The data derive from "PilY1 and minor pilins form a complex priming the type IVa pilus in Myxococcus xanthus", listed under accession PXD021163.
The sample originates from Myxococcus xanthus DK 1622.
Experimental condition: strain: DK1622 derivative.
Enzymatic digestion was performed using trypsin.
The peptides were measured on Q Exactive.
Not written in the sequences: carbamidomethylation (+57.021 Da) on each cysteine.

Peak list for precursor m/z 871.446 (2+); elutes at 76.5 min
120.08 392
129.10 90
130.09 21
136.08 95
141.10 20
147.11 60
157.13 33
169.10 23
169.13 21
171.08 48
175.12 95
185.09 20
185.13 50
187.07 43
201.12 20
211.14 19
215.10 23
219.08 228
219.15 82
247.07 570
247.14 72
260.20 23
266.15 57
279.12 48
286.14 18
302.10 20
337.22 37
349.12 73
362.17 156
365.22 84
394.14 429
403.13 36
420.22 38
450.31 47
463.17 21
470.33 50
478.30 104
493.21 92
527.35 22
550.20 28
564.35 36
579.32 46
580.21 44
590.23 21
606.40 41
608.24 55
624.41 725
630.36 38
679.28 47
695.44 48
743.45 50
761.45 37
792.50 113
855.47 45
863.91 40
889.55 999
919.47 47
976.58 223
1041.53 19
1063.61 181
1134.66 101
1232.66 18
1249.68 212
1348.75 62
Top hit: DMFVDASSPPAPGPLLK (99%)
Modified residues: none | Formula: C79H124N18O24S | Calculated monoisotopic mass: 1740.8757 Da | Share of listed intensity explained: 84% | Bond coverage: 14 of 16 | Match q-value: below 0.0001 | Protein's organism: Myxococcus xanthus | Neutral mass: 1740.877 Da
Explained peaks:
- F immonium, 120.08
- y1-H2O, 129.10
- y1-NH3, 130.09
- internal PA-CO, 141.10
- y1, 147.11
- internal PA, 169.10
- internal SP, 185.09
- internal DA, 187.07
- internal PL, 211.14
- internal VD, 215.10
- a2, 219.08
- internal FV-CO, 219.15
- b2, 247.07
- internal FV, 247.14
- y2, 260.20
- internal PPA, 266.15
- internal MF, 279.12
- internal VDA, 286.14
- internal FVD, 362.17
- internal PGPL, 365.22
- b3, 394.14
- internal PPAPG, 420.22
- y4, 470.33
- internal PGPLL, 478.30
- b4, 493.21
- y5, 527.35
- b5-H2O, 590.23
- b5, 608.24
- y6, 624.41
- b6, 679.28
- y7, 695.44
- y8, 792.50
- y9, 889.55
- y10, 976.58
- y11, 1063.61
- y12, 1134.66
- y13-NH3, 1232.66
- y13, 1249.68
- y14, 1348.75